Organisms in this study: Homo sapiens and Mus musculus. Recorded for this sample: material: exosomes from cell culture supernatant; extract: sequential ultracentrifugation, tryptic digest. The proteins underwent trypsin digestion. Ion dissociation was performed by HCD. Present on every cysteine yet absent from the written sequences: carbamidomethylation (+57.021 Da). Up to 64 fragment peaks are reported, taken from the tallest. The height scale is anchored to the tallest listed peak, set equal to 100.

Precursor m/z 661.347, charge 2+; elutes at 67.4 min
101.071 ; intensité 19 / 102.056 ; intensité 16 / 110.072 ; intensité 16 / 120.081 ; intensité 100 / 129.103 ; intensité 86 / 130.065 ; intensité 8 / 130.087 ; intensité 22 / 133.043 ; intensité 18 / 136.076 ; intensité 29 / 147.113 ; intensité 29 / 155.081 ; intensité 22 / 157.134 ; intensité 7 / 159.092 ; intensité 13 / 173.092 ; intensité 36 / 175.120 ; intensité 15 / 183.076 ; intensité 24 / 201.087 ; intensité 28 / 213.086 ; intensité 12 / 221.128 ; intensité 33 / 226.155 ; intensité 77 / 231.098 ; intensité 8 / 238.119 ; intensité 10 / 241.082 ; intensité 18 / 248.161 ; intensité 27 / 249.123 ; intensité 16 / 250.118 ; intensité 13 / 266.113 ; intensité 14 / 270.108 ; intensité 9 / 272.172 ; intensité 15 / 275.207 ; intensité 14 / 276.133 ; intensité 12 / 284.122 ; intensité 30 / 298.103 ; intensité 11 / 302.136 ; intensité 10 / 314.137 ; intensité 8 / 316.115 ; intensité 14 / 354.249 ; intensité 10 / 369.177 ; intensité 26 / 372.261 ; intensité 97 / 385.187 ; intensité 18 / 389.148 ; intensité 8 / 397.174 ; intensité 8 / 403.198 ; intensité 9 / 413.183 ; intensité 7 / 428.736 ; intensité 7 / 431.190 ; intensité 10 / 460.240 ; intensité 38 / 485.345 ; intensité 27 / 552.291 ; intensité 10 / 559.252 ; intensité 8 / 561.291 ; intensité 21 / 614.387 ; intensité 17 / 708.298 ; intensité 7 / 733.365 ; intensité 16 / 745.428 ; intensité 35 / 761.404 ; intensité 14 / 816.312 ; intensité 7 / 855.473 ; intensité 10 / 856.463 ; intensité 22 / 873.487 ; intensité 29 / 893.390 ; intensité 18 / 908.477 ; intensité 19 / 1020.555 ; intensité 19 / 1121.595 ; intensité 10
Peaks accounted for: 101.07: Q immonium, 102.06: a1, 120.08: F immonium, 129.10: y1-H2O, 130.09: y1-NH3, 147.11: y1, 173.09: a2, 183.08: b2-H2O, 201.09: b2, 221.13: int TF-CO, 226.16: int PK, 249.12: int TF, 275.21: y2, 276.13: int FQ, 284.12: b3-H2O, 302.14: b3, 354.25: y3-H2O, 372.26: y3, 389.15: int QME, 428.74: y7-NH3++, 431.19: b4-H2O, 485.35: y4, 559.25: b5-H2O, 614.39: y5, 708.30: b6, 745.43: y6, 855.47: y7-H2O, 856.46: y7-NH3, 873.49: y7, 1020.56: y8, 1121.60: y9
Leading candidate: EATFQMELPKK
Certainty: 0.99
Share of listed intensity explained: 64% | Bond coverage: 9 of 10 | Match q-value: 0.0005 | Residues whose order the peaks leave open: E1-A2